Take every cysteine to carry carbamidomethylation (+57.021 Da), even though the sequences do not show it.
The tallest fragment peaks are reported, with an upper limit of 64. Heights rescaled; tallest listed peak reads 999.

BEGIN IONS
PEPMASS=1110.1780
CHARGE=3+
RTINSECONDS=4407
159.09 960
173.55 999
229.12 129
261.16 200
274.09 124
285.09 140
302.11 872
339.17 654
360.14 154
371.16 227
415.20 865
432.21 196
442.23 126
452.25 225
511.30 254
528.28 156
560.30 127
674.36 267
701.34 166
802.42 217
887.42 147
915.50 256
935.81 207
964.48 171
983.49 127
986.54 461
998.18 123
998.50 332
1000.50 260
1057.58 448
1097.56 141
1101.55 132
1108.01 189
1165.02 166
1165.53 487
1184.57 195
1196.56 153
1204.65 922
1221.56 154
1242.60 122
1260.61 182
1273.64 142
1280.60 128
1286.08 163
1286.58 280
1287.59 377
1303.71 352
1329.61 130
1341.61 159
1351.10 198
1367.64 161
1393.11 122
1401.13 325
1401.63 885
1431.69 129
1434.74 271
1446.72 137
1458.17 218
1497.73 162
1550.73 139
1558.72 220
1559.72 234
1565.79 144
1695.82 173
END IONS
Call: WDLLTEEIDCTEEEMMVFAALQYHINK (99%)
PTMs: only the fixed ones; Elemental formula: C147H222N34O48S3; Calculated mass: 3327.5138 Da; Precursor mass error: -0.5 ppm; Cleavages seen: 17 of 26; Protein match: Fermitin family homolog 3 (Fermt3, Q8K1B8); Residues whose order the peaks leave open: W1-D2, T5-E6, D9-E14, H24-I25, N26-K27
Interpreted peaks:
- 159.09: imm. W
- 229.12: DL internal
- 261.16: y2
- 302.11: b2
- 360.14: TEE internal
- 415.20: b3
- 511.30: y4
- 528.28: b4
- 674.36: y5
- 802.42: y6
- 887.42: b7
- 915.50: y7
- 986.54: y8
- 1000.50: b8
- 1057.58: y9
- 1165.02: y19^2
- 1204.65: y10
- 1221.56: y20^2
- 1286.08: y21^2
- 1286.58: y21^2+i
- 1303.71: y11
- 1401.13: y23^2
- 1401.63: y23^2+i
- 1434.74: y12
- 1565.79: y13

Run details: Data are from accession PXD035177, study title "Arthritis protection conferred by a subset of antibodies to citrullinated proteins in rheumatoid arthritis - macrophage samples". The specimen is from Mus musculus. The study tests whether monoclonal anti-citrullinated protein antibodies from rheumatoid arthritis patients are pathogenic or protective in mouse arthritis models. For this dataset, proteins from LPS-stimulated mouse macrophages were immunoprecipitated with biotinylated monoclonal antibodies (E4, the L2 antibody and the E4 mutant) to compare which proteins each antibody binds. Experimental condition: material: macrophage protein extract; treatment: LPS stimulation overnight; dose: 500 ng/ml LPS; extract: immunoprecipitation with biotinylated monoclonal antibody. Protein cleavage by trypsin. Instrument: Orbitrap Fusion Lumos, HCD.